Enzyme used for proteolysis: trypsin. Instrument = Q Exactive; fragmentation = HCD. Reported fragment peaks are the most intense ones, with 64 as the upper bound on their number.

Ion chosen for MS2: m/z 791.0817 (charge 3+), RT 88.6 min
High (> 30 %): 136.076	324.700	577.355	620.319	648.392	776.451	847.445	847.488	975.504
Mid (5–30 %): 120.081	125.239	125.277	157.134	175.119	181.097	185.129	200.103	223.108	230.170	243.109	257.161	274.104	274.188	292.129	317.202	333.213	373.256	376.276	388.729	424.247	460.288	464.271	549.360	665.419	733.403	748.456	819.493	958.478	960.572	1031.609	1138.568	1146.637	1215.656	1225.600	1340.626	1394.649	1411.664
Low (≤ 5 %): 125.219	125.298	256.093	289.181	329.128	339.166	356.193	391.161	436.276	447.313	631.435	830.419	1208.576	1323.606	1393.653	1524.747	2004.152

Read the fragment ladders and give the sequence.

Precursor m/z 791.0817, charge 3+, neutral mass 2370.223 Da.

y ions: C-terminus first, starting mass water plus a proton (19.018):
y1 175.119: +156.101 = R
y2 274.188: +99.069 = V
y3 373.256: +99.068 = V
y4 460.288: +87.032 = S
y5 620.319: +160.031 = C(+57.02)
y6 733.403: +113.084 = L/I
y7 847.445: +114.042 = N
y8 975.504: +128.059 = Q
y9 1138.568: +163.064 = Y
y10 1225.600: +87.032 = S
y11 1340.626: +115.026 = D
y12 1411.664: +71.038 = A
y13 1524.747: +113.083 = L/I
From: last y ion; to: whole peptide (MH+); difference: 846.48 = a gap, left open

The b series goes from the N-terminus, and its starting value is a proton (1.007):
b1 317.202: +316.195 = S with the terminal +229.16
b2 464.271: +147.069 = F
b3 577.355: +113.084 = L/I
b4 648.392: +71.037 = A
b5 776.451: +128.059 = Q
b6 847.488: +71.037 = A
b7 960.572: +113.084 = L/I
b8 1031.609: +71.037 = A
b9 1146.637: +115.028 = D

Matched peptide: (tmt)-SFLAQAIADSYQNLC(cam)SVVR. Calculated mass: 2370.220 Da. The ladders do not distinguish L from I.

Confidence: almost certain
Peak annotations: 120.08 is F immonium | 136.08 is Y immonium | 157.13 is int. LA-CO | 175.12 is y1 | 185.13 is int. LA | 200.10 is int. AQ | 230.17 is tag ion | 243.11 is int. QN | 256.09 is int. ADS-H2O | 257.16 is y2-NH3 | 274.10 is int. ADS | 274.19 is y2 | 292.13 is int. YQ | 317.20 is b1 | 356.19 is int. QNL | 373.26 is y3 | 436.28 is a2 | 460.29 is y4 | 464.27 is b2 | 549.36 is a3 | 577.36 is b3 | 620.32 is y5 | 648.39 is b4 | 733.40 is y6 | 748.46 is a5 | 776.45 is b5 | 819.49 is a6 | 830.42 is y7-NH3 | 847.45 is y7 | 847.49 is b6 | 958.48 is y8-NH3 | 960.57 is b7 | 975.50 is y8 | 1031.61 is b8 | 1138.57 is y9 | 1146.64 is b9 | 1208.58 is y10-NH3 | 1215.66 is b10-H2O | 1225.60 is y10 | 1323.61 is y11-NH3 | 1340.63 is y11 | 1393.65 is y12-H2O | 1394.65 is y12-NH3 | 1411.66 is y12 | 1524.75 is y13